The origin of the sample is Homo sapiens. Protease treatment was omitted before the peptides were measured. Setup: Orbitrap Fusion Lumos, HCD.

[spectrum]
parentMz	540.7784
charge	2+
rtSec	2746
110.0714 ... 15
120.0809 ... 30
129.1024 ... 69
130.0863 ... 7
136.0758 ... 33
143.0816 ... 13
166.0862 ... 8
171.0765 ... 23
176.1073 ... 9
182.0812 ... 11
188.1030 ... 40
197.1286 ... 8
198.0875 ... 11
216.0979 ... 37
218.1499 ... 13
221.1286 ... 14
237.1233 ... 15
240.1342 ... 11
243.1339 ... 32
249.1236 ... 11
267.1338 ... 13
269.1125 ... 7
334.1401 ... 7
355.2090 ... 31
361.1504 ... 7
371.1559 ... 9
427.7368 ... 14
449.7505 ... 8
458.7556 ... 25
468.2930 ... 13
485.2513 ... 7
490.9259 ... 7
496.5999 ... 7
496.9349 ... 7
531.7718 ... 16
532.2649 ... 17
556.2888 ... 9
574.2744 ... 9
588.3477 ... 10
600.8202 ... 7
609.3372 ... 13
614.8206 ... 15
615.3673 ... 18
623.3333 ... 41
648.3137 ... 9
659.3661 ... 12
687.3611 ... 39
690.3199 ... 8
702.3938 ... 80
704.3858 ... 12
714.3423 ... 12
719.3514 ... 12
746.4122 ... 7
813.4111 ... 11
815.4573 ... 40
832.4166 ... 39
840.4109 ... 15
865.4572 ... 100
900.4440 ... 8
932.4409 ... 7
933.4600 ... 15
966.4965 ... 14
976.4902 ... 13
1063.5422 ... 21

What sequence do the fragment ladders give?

The precursor ion at m/z 540.7784 carries charge 2+, so its neutral mass is 1079.542 Da.

y series read C-terminus first; origin at water plus a proton (19.018):
y2 218.1499: +199.1321 = tentatively A + K, order unknown
y3 355.2090: +137.0591 = H
y4 468.2930: +113.0840 = L/I
y5 615.3673: +147.0743 = F
y6 702.3938: +87.0265 = S
y7 865.4572: +163.0634 = Y
y8 966.4965: +101.0393 = T
From: last y ion; to: whole peptide (MH+); difference: 114.05 = N

Putting the steps together: NTYSFLH{199.1321}. This is not a full sequence. Each L may be isoleucine.

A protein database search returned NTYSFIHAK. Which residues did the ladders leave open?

AK weighs 199.132, for the gap of 199.1321.
The peptide's calculated mass is 1079.540 Da.

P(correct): 99%
Annotation: 218.1499 [y2] | 355.2090 [y3] | 468.2930 [y4] | 615.3673 [y5] | 702.3938 [y6] | 865.4572 [y7] | 966.4965 [y8] | 216.0979 [b2] | 129.1024 [y1-18] | 130.0863 [y1-17] | 198.0875 [b2-18] | 361.1504 [b3-18] | 188.1030 [a2] | 531.7718 [parent-18(2+)] | 532.2649 [parent-17(2+)] | 485.2513 [internal SFIH] | 110.0714 [Imm-H] | 120.0809 [Imm-F] | 136.0758 [Imm-Y]